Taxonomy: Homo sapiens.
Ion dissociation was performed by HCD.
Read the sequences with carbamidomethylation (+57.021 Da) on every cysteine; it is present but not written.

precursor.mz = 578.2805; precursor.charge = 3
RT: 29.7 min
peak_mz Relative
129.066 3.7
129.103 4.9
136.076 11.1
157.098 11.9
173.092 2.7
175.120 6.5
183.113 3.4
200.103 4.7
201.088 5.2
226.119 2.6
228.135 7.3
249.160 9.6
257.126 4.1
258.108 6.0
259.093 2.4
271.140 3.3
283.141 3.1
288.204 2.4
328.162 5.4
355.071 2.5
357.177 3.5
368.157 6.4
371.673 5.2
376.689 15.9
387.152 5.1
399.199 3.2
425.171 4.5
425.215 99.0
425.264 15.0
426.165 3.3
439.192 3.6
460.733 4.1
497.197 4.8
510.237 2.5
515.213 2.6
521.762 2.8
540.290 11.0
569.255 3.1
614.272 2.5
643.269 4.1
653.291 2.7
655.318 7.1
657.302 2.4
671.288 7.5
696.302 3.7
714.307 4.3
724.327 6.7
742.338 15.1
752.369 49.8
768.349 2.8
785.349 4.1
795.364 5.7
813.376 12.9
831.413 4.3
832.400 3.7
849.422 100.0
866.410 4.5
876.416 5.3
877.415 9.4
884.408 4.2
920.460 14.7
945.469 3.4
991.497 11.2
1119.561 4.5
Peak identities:
175.120  y1 +R
288.204  y2 +L
425.264  y3 +H
540.290  y4 +D
655.318  y5 +D
328.162  y5^2
752.369  y6 +P
376.689  y6^2
849.422  y7 +P
425.215  y7^2
920.460  y8 +A
460.733  y8^2
991.497  y9 +A
1119.561  y11 +GA
157.098  b2 +VG
228.135  b3 +A
357.177  b4 +E
742.338  b9
813.376  b10 +A
884.408  b11 +A
831.413  y7-18
832.400  y7-17
653.291  b8-18
724.327  b9-18
795.364  b10-18
866.410  b11-18
714.307  b16-18^2
129.103  a2
129.066  int. GA
173.092  int. AE-28
200.103  int. AGA
201.088  int. AE
257.126  int. GAGA
258.108  int. GAE
259.093  int. EE
271.140  int. AGAA
387.152  int. GAEE
Peptide candidates: {"VGAEEGAGAAAPPDDHLR": "99%"}
Chemical formula: C72H113N23O27
Theoretical neutral mass: 1731.8176 Da
Intensity explained: 80%
From protein: Protein FAM167A (FAM167A, Q96KS9)
Species: Homo sapiens
Precursor neutral mass: 1731.820 Da
Order not shown by the fragments: V1-G2, E5-A7, G8-A9